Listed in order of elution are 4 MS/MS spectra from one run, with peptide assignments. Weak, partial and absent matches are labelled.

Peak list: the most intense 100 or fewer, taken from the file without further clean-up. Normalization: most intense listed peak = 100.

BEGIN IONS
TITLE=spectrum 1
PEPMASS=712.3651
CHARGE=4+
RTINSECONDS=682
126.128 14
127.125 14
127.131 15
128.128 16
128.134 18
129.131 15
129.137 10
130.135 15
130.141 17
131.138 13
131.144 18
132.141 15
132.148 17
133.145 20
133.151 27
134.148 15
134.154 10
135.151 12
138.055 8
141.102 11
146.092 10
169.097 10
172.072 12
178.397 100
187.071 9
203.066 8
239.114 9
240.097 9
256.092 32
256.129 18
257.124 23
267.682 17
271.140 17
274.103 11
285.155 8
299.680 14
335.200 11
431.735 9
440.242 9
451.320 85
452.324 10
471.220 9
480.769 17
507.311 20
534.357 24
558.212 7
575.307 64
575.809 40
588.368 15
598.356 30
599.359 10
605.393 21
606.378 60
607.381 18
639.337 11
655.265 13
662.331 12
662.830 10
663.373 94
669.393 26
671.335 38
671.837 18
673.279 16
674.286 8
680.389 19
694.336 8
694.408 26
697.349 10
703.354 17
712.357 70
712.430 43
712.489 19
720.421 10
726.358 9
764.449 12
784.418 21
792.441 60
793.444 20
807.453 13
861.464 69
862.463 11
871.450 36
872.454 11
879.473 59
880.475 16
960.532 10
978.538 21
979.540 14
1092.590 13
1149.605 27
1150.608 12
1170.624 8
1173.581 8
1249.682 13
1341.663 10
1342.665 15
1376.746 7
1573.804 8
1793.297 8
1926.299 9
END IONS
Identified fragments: 126.13 is reporter; 127.13 is reporter; 127.13 is reporter; 128.13 is reporter; 128.13 is reporter; 129.13 is reporter; 129.14 is reporter; 130.14 is reporter; 130.14 is reporter; 131.14 is reporter; 131.14 is reporter; 132.14 is reporter; 132.15 is reporter; 133.15 is reporter; 133.15 is reporter; 134.15 is reporter; 134.15 is reporter; 135.15 is reporter; 141.10 is PA-CO internal; 169.10 is PA internal; 172.07 is NG internal; 187.07 is GE internal; 203.07 is SD internal; 256.09 is GES-H2O internal; 256.13 is PAS internal; 267.68 is y2-CH4SO++; 271.14 is VNG internal; 274.10 is GES internal; 285.16 is GVQ internal; 299.68 is y2++; 335.20 is y3++; 451.32 is y1+; 452.32 is y1+ 13C; 471.22 is PASSQ internal; 507.31 is b2+; 534.36 is y2-CH4SO+; 588.37 is b3-H2O+; 598.36 is y2+; 599.36 is y2+ 13C; 605.39 is y3-CH4SO+; 606.38 is b3+; 607.38 is b3+ 13C; 639.34 is y10-CH4SO++; 662.33 is y10-H2O++; 662.83 is y10-H2O++ 13C; 669.39 is y3+; 671.34 is y10++; 671.84 is y10++ 13C; 720.42 is y4-CH4SO+; 764.45 is a5+; 784.42 is y4+; 792.44 is b5+; 793.44 is b5+ 13C; 807.45 is y5-CH4SO+; 861.46 is b6-H2O+; 862.46 is b6-H2O+ 13C; 871.45 is y5+; 872.45 is y5+ 13C; 879.47 is b6+; 880.48 is b6+ 13C; 960.53 is b7-H2O+; 978.54 is b7+; 979.54 is b7+ 13C; 1092.59 is b8+; 1149.61 is b9+; 1150.61 is b9+ 13C; 1173.58 is y8+; 1341.66 is y10+; 1342.67 is y10+ 13C; 1376.75 is b11+
Best candidate: [TMTpro]-TTVGESVNGVQQ[Deamidated]PASSQSDAM[Oxidation]K[TMTpro], probability 35%; alternatively [TMTpro]-TTVGESVNGVQQPASSQSDAM[Oxidation]K[TMTpro] isolated at M+1, probability 35%; alternatively [TMTpro]-TTVGESVNGVQ[Deamidated]QPASSQSDAM[Oxidation]K[TMTpro], probability 15%
From protein: Transcription elongation factor S-II (DST1, P07273) | Protein's organism: Saccharomyces cerevisiae

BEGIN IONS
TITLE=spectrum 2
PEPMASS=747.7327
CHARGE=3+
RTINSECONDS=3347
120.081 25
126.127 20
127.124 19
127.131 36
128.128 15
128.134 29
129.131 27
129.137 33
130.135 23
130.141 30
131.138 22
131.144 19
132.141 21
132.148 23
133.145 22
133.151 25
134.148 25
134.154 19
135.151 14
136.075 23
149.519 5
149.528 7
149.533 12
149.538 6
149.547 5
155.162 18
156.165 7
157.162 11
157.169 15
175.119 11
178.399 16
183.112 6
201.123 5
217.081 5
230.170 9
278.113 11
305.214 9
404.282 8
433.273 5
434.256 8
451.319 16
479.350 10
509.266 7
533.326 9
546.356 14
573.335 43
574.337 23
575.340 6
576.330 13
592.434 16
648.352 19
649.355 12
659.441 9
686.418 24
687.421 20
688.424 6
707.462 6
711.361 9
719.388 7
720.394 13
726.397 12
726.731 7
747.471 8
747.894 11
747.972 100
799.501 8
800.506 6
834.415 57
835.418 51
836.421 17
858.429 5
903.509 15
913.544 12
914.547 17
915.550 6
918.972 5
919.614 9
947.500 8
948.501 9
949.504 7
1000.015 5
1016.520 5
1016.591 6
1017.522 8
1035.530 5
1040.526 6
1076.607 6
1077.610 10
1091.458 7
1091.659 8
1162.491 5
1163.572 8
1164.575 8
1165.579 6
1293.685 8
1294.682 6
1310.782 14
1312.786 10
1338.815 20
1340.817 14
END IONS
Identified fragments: 126.13 is reporter; 127.12 is reporter; 127.13 is reporter; 128.13 is reporter; 128.13 is reporter; 129.13 is reporter; 129.14 is reporter; 130.14 is reporter; 130.14 is reporter; 131.14 is reporter; 131.14 is reporter; 132.14 is reporter; 132.15 is reporter; 133.15 is reporter; 133.15 is reporter; 134.15 is reporter; 134.15 is reporter; 135.15 is reporter; 136.08 is immonium Y; 175.12 is y1+; 305.21 is whole tag; 434.26 is b1+; 533.33 is b2+; 573.34 is y5+; 574.34 is y5+ 13C; 575.34 is y5+ 13C2; 648.35 is b3+; 649.36 is b3+ 13C; 686.42 is y6+; 687.42 is y6+ 13C; 688.42 is y6+ 13C2; 719.39 is b4+; 720.39 is b4+ 13C; 799.50 is y7+; 800.51 is y7+ 13C; 834.42 is b5+; 835.42 is b5+ 13C; 836.42 is b5+ 13C2; 913.54 is y8+; 914.55 is y8+ 13C; 915.55 is y8+ 13C2; 947.50 is b6+; 948.50 is b6+ 13C; 949.50 is b6+ 13C2; 1016.52 is b7-H2O+; 1017.52 is b7-H2O+ 13C; 1076.61 is y9+; 1077.61 is y9+ 13C; 1163.57 is b8+; 1164.58 is b8+ 13C; 1165.58 is b8+ 13C2
Best candidate: [TMTpro]-EVDADISEYNILPSTIR isolated at M+2, probability 99%
Matched intensity: 62%

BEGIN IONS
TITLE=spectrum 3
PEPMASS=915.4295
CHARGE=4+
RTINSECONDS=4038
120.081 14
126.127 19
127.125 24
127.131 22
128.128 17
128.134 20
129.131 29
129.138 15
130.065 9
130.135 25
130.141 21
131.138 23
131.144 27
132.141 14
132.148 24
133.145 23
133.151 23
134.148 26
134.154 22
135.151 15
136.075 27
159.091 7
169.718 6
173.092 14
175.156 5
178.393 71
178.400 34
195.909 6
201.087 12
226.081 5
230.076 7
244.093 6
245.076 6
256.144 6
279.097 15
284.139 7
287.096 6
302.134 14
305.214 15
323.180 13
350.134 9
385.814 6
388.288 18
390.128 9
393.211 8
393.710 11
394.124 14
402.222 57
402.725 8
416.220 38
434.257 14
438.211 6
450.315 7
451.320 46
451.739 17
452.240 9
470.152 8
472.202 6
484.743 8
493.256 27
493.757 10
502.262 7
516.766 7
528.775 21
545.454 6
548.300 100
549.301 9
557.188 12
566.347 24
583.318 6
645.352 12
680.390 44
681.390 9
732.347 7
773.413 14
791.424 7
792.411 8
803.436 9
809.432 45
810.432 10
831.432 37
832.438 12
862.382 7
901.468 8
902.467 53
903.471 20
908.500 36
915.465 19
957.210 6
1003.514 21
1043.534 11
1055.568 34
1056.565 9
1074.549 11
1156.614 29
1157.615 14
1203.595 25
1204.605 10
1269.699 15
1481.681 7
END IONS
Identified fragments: 120.08 is immonium F; 126.13 is reporter; 127.13 is reporter; 127.13 is reporter; 128.13 is reporter; 128.13 is reporter; 129.13 is reporter; 129.14 is reporter; 130.14 is reporter; 130.14 is reporter; 131.14 is reporter; 131.14 is reporter; 132.14 is reporter; 132.15 is reporter; 133.15 is reporter; 133.15 is reporter; 134.15 is reporter; 134.15 is reporter; 135.15 is reporter; 136.08 is immonium Y; 159.09 is immonium W; 173.09 is AT internal; 201.09 is AE internal; 226.08 is NE-H2O internal; 230.08 is DN internal; 244.09 is NE internal; 245.08 is ED internal; 256.14 is PW-CO internal; 279.10 is YD internal; 284.14 is PW internal; 302.13 is TAE internal; 305.21 is whole tag; 350.13 is YDA internal; 394.12 is DYD internal; 434.26 is b1+; 451.32 is y1+; 472.20 is DNEL internal; 548.30 is b2+; 549.30 is b2+ 13C; 557.19 is YDYD internal; 566.35 is y2+; 645.35 is b3+; 680.39 is y3+; 681.39 is y3+ 13C; 791.42 is y4-H2O+; 792.41 is y4-NH3+; 803.44 is a4+; 809.43 is y4+; 810.43 is y4+ 13C; 831.43 is b4+; 832.44 is b4+ 13C; 902.47 is b5+; 903.47 is b5+ 13C; 908.50 is y5+; 1003.51 is b6+; 1055.57 is y6+; 1056.57 is y6+ 13C; 1074.55 is b7+; 1156.61 is y7+; 1157.62 is y7+ 13C; 1203.60 is b8+; 1204.61 is b8+ 13C; 1269.70 is y8+; 1481.68 is b10+
Best candidate: [TMTpro]-ENPWATAEYDYDAAEDNELTFVENDK[TMTpro] isolated at M+1, probability 95%
Matched intensity: 71% | From protein: Actin-binding protein (ABP1, P15891) | Protein's organism: Saccharomyces cerevisiae

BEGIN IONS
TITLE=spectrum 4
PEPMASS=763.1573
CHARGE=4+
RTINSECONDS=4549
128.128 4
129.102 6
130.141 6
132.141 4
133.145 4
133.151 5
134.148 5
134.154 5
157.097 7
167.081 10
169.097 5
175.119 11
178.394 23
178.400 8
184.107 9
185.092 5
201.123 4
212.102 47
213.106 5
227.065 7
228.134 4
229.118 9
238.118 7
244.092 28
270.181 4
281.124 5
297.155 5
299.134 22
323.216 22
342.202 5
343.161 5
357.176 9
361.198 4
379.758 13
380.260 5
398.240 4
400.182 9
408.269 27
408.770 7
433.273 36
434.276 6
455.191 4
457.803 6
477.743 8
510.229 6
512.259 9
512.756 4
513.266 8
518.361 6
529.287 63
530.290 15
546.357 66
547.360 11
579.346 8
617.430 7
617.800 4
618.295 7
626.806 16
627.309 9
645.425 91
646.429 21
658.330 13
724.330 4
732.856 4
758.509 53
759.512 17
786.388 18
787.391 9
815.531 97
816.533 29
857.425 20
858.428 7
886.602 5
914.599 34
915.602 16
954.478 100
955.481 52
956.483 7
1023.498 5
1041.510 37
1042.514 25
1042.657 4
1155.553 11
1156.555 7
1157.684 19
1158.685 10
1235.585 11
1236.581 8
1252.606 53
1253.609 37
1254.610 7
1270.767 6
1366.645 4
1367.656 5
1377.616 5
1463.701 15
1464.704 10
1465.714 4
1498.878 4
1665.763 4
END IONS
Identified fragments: 128.13 is reporter; 129.10 is GV-CO internal; 130.14 is reporter; 132.14 is reporter; 133.15 is reporter; 133.15 is reporter; 134.15 is reporter; 134.15 is reporter; 157.10 is GV internal; 167.08 is SP-H2O internal; 169.10 is PA internal; 175.12 is y1+; 184.11 is PN-CO internal; 185.09 is SP internal; 201.12 is DL-CO internal; 212.10 is PN internal; 213.11 is PN internal 13C; 228.13 is VQ internal; 229.12 is DL internal; 244.09 is QD internal; 270.18 is VLG internal; 281.12 is SPN-H2O internal; 297.16 is PAQ internal; 299.13 is SPN internal; 342.20 is DLL internal; 343.16 is VQD internal; 357.18 is QDL internal; 361.20 is y2+; 398.24 is LGVQ internal; 400.18 is GVQD internal; 433.27 is b1+; 434.28 is b1+ 13C; 477.74 is y8++; 510.23 is PNPNS internal; 512.26 is y4-NH3+; 513.27 is y4-NH3+ 13C; 518.36 is a2+; 529.29 is y4+; 530.29 is y4+ 13C; 546.36 is b2+; 547.36 is b2+ 13C; 617.43 is a3+; 617.80 is y11-H2O++; 618.30 is y11-NH3++; 626.81 is y11++; 627.31 is y11++ 13C; 645.43 is b3+; 646.43 is b3+ 13C; 658.33 is y5+; 758.51 is b4+; 759.51 is b4+ 13C; 786.39 is y6+; 787.39 is y6+ 13C; 815.53 is b5+; 816.53 is b5+ 13C; 857.43 is y7+; 858.43 is y7+ 13C; 886.60 is a6+; 914.60 is b6+; 915.60 is b6+ 13C; 954.48 is y8+; 955.48 is y8+ 13C; 956.48 is y8+ 13C2; 1023.50 is y9-H2O+; 1041.51 is y9+; 1042.51 is y9+ 13C; 1042.66 is b7+; 1155.55 is y10+; 1156.56 is y10+ 13C; 1157.68 is b8+; 1158.69 is b8+ 13C; 1235.59 is y11-NH3+; 1236.58 is y11-NH3+ 13C; 1252.61 is y11+; 1253.61 is y11+ 13C; 1254.61 is y11+ 13C2; 1270.77 is b9+; 1366.65 is y12+; 1367.66 is y12+ 13C; 1463.70 is y13+; 1464.70 is y13+ 13C; 1465.71 is y13+ 13C2; 1498.88 is b11+; 1665.76 is y15+
Best candidate: [TMTpro]-QIVLGVQDLLDSPNPNSPAQEPAWR isolated at M+1, probability 99%
Matched intensity: 90% | From protein: SUMO-conjugating enzyme UBC9 (UBC9, P50623) | Protein's organism: Saccharomyces cerevisiae

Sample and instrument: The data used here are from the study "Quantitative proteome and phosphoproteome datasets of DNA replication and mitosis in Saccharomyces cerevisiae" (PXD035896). The sample was prepared from Saccharomyces cerevisiae. The study profiles proteome and phosphoproteome changes during S-phase progression and mitotic arrest in budding yeast. Triplicate cultures were synchronized in G1 with alpha factor and released into fresh medium (harvested at 30 and 40 min, early and late S-phase) or into nocodazole (harvested at 90 min, mitotic arrest). Samples were multiplexed with TMT isobaric tags. Cells harvested by centrifugation, rinsed with 20% TCA, digested, TMT-labelled and multiplexed; proteome and phosphopeptide-enriched fractions analysed on Orbitrap Fusion Lumos and Orbitrap Eclipse. The proteins were cleaved with trypsin. Peptides were fragmented with HCD.